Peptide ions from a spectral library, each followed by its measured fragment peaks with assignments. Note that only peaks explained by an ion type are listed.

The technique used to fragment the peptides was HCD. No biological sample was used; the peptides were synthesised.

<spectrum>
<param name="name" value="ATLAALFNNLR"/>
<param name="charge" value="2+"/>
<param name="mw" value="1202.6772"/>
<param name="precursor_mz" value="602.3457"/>
<mz>120.081 143.082 145.097 155.082 157.134 158.093 173.092 175.119 185.128 187.144 197.129 215.139 229.093 233.165 256.165 261.159 262.119 268.165 271.176 286.176 288.203 329.219 339.203 342.177 357.213 376.161 385.220 400.255 402.246 410.240 428.252 489.247 499.263 516.289 646.330 663.357 759.417 776.442 830.455 847.479 901.490 918.516 1031.600</mz>
<intensity>59 36 163 139 179 36 200 261 237 141 38 98 61 35 212 28 74 835 52 183 86 41 133 41 172 69 93 34 89 100 49 47 97 311 78 917 36 720 53 999 43 803 184</intensity>
<annotation>"immonium F" "internal AA" "a2" "b2-18" "internal LA-28" "y1-17" "b2" "y1" "internal LA" "internal TL-28" "internal TL-18" "internal TL" "internal NN" "internal LF-28" "internal LAA" "internal LF" "internal FN" "b3-18" "y2-17" "b3" "y2" "a4" "b4-18" "internal NNL" "b4" "internal FNN" "y3-17" "a5" "y3" "b5-18" "b5" "internal LFNN" "y4-17" "y4" "y5-17" "y5" "y6-17" "y6" "y7-17" "y7" "y8-17" "y8" "y9"</annotation>
</spectrum>
Match probability: 99%

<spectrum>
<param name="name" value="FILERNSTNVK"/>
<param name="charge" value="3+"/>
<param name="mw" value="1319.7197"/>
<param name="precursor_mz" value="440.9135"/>
<mz>120.081 129.102 130.086 147.113 199.180 215.139 227.174 233.165 243.134 246.181 261.159 343.200 360.224 409.727 472.746 474.248 513.274 521.788 522.280 530.790 578.327 578.823 587.333 662.350 801.414 947.492</mz>
<intensity>955 172 133 222 46 27 21 615 17 89 73 16 27 42 15 102 38 33 72 999 14 26 240 19 28 20</intensity>
<annotation>"immonium F" "y1-18" "y1-17" "y1" "internal IL-28" "internal LE-28" "internal IL" "a2" "internal LE" "y2" "b2" "y3-17" "y3" "y7^2" "b8-17^2" "y8^2" "internal LERN" "y9-18^2" "y9-17^2" "y9^2" "y10-18^2" "y10-17^2" "y10^2" "y6" "y7-17" "y8"</annotation>
</spectrum>
Match probability: 99%

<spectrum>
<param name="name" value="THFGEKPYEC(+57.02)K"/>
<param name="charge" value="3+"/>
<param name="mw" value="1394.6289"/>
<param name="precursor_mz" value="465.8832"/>
<mz>110.071 120.081 129.102 130.087 133.043 147.113 205.097 211.119 221.103 233.128 239.114 257.140 261.123 285.134 289.133 290.080 290.117 307.143 334.139 342.155 348.654 368.173 386.182 390.165 412.702 418.175 432.201 436.186 443.204 453.140 462.235 471.201 505.734 544.250 550.196 554.234 572.247 579.268 599.247 647.795 678.292 696.302 700.341 824.398 1010.462</mz>
<intensity>177 154 931 74 55 101 121 125 93 145 999 61 101 114 68 53 46 560 101 37 548 50 248 136 66 187 342 190 105 33 48 77 178 66 87 35 154 496 366 41 53 849 39 62 59</intensity>
<annotation>"immonium H" "immonium F" "y1-18" "y1-17" "immonium C(cam)" "y1" "internal FG" "a2" "b2-18" "internal PY-28" "b2" "internal HF-28" "internal PY" "internal HF" "y2-18" "internal EC(+57.02)" "y2-17" "y2" "internal FGE" "internal HFG" "y5^2" "b3-18" "b3" "internal PYE" "y6^2" "y3-18" "y10^3" "y3" "b4" "internal YEC(+57.02)" "internal FGEK" "internal HFGE" "y8^2" "a5" "internal PYEC(+57.02)" "b5-18" "b5" "y9^2" "y4" "y10^2" "y5-18" "y5" "b6" "y6" "y8"</annotation>
</spectrum>
Match probability: 99%